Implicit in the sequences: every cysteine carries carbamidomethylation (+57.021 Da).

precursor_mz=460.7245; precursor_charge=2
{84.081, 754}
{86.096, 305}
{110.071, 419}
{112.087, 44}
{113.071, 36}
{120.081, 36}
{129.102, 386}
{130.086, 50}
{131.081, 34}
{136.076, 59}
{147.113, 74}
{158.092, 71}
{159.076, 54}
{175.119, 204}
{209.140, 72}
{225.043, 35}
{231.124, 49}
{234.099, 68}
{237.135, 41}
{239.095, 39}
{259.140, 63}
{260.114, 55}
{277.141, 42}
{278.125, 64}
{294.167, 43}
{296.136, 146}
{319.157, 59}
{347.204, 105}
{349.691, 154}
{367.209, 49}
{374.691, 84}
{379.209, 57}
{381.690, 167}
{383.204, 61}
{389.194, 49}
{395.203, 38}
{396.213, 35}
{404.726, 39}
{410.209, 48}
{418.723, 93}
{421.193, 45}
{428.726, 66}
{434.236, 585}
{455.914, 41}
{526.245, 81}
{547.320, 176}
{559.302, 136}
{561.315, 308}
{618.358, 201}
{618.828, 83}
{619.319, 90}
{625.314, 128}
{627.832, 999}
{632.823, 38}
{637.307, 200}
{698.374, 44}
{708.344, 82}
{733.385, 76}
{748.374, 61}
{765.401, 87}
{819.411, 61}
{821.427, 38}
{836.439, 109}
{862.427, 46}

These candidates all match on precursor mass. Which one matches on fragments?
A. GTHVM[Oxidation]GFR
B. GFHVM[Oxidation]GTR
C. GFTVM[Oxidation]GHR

The answer is A.

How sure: almost certain
Labelled peaks: {"110.07": "imm(H)", "561.32": "y5-CH4SO", "175.12": "y1", "381.69": "y6²⁺", "349.69": "y6-CH4SO²⁺", "296.14": "b3", "625.31": "y5", "526.25": "y4", "158.09": "y1-NH3", "428.73": "p-CH4SO²⁺", "278.13": "b3-H2O", "379.21": "y3", "159.08": "b2", "367.21": "a4", "112.09": "imm(R-NH3)", "698.37": "y6-CH4SO", "395.20": "b4", "120.08": "imm(F)", "131.08": "a2"}